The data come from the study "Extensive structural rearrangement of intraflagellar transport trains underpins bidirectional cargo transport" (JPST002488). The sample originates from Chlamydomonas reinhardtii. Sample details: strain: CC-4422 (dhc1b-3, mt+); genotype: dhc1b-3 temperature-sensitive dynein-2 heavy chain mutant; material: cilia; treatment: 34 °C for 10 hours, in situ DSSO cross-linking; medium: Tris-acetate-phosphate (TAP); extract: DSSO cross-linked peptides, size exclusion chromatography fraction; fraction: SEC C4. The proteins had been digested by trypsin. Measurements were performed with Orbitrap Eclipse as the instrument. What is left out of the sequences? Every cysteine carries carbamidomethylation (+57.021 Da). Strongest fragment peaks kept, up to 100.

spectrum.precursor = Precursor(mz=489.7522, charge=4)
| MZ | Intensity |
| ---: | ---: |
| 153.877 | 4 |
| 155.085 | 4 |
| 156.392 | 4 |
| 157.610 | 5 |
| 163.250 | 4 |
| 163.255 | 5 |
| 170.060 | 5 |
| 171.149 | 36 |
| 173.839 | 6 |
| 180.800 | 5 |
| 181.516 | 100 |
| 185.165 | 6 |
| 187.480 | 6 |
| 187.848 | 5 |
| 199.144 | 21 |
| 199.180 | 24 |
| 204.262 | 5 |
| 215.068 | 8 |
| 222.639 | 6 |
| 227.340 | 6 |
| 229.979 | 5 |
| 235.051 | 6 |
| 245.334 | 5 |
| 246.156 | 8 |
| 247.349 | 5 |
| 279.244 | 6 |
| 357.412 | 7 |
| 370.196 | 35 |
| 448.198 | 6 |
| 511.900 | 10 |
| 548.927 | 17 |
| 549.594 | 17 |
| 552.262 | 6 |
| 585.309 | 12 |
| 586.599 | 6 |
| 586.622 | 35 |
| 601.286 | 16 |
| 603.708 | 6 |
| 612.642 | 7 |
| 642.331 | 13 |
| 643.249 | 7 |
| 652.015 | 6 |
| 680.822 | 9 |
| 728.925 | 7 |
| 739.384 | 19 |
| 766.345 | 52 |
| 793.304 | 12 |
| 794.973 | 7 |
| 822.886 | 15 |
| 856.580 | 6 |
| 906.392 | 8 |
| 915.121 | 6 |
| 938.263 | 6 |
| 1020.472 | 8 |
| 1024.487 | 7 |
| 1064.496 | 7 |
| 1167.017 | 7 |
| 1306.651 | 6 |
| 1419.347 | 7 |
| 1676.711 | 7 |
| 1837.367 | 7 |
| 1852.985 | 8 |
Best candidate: VVLLGDSAHGMHPGPGQGAR [fairly confident, 90%]
Mods: none
Explained intensity: 40%
Bonds covered: 9 of 19
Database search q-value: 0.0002
Protein: FAD-binding domain-containing protein (CHLRE_02g095750v5, A0A2K3E1U5)
Order not fixed by the main ion series: G5-A8, G10-H12, P15-G18, A19-R20
Assigned peaks: 171.15: a2; 199.14: b2; 246.16: y2; 370.20: y8^2; 548.93: y17^3; 585.31: y6; 586.62: y18^3; 601.29: y12^2; 642.33: y7; 739.38: y8; 766.35: y16^2; 822.89: y17^2; 1064.50: y11